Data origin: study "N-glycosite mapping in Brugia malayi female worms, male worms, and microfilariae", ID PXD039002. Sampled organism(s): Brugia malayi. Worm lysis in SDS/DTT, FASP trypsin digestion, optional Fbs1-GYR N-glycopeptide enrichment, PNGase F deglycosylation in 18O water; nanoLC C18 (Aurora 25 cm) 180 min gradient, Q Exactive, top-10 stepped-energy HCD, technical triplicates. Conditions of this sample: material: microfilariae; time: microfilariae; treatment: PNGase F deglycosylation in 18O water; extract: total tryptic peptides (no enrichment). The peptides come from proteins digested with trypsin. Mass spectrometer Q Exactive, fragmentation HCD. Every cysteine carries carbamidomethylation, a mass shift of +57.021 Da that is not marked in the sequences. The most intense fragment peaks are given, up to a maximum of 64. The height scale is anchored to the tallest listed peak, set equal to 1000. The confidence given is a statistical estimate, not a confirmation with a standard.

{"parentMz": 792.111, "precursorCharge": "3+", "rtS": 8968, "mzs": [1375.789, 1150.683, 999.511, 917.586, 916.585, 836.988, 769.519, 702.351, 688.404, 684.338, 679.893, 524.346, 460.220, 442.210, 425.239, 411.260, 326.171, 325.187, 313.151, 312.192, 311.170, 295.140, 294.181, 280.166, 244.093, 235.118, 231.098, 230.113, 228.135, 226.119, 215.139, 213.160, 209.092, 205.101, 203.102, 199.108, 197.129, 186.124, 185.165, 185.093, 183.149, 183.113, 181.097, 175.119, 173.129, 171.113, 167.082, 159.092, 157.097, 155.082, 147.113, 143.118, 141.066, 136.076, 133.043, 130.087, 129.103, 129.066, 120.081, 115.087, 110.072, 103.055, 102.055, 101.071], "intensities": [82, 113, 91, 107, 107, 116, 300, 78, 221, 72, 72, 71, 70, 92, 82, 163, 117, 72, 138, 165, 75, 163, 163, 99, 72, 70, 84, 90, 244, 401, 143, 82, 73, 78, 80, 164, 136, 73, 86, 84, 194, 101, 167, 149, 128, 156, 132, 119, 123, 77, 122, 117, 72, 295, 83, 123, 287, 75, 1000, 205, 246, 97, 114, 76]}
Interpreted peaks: y1+ at 147.113, y7+ at 769.519, y8+ at 916.585, y10+ at 1150.683, y12+ at 1375.789, y12++ at 688.404, y15++ at 836.988, b2+ at 129.066, b3+ at 228.135, b7+ at 702.351, b10+ at 999.511, y1-H2O+ at 129.103, y1-NH3+ at 130.087, y12-NH3++ at 679.893, b7-H2O+ at 684.338, a2+ at 101.071, int PTI-H2O at 294.181, int PQS-H2O at 295.140, int PTI at 312.192, int PQS at 313.151, int PTIV at 411.260, int PQSF at 460.220, int PTIVL at 524.346, imm. E at 102.055, imm. F at 120.081, y8+ isotope at 917.586
Possible sequences:
  AGVLTMEPSLPQSFFPTIVLVK (90%)
Formula: C112H180N24O30S | Monoisotopic mass: 2373.3018 Da | Explained intensity: 48% | Cleavages seen: 8 of 21 | From protein: Bm4025 (Bm4025, A0A0K0JCV4) | Position in protein: 193-214 | Protein's organism: Brugia malayi